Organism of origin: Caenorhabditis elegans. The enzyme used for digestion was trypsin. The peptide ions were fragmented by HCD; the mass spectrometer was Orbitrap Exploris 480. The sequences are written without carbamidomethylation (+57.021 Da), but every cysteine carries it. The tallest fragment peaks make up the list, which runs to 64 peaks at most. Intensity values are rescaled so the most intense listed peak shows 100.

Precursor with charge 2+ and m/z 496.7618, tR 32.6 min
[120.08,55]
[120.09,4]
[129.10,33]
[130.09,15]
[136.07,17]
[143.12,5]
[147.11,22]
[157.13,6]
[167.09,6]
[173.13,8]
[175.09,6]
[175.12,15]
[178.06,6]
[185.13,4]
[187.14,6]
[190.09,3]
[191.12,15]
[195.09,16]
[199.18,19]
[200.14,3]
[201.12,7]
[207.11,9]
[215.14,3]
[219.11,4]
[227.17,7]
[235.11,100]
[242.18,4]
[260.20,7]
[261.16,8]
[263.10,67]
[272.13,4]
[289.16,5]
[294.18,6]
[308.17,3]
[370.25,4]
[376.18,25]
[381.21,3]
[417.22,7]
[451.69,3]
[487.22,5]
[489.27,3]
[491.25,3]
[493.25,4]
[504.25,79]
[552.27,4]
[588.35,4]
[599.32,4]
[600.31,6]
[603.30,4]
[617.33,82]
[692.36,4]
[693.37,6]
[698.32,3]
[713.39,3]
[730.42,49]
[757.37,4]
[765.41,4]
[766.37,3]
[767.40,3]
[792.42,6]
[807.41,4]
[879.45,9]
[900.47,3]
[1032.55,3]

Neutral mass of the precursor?
991.509 Da, where the mass equals 2 times (m/z − 1.00728).

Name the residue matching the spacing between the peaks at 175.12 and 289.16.
The residue mass of asparagine (N) is 114.04, which matches the gap of 114.04.

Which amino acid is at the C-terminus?
R, that is, arginine.

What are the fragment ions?
F immonium at 120.08, internal-IS-28 at 173.13, y1 at 175.12, internal-LI-28 at 199.18, internal-IS at 201.12, internal-LI at 227.17, a2 at 235.11, b2 at 263.10, y2-17 at 272.13, y2 at 289.16, b3 at 376.18, y3 at 417.22, b4 at 489.27, y4 at 504.25, y5-18 at 599.32, y5-17 at 600.31, y5 at 617.33, y6-17 at 713.39, y6 at 730.42

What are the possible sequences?
1) DFLISQNR, almost certain

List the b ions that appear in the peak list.
b2, b3 and b4.

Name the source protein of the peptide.
Mitochondrial import inner membrane translocase subunit Tim29 (CELE_R04F11.5, Q8WQD7), residues 100 to 107.

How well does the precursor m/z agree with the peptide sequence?
The mass error is +0.4 ppm, as the calculated m/z is 496.7616.

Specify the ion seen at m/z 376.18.
mz=376.18; ion=b3; description=the first 3 residues (DFL), charge 1+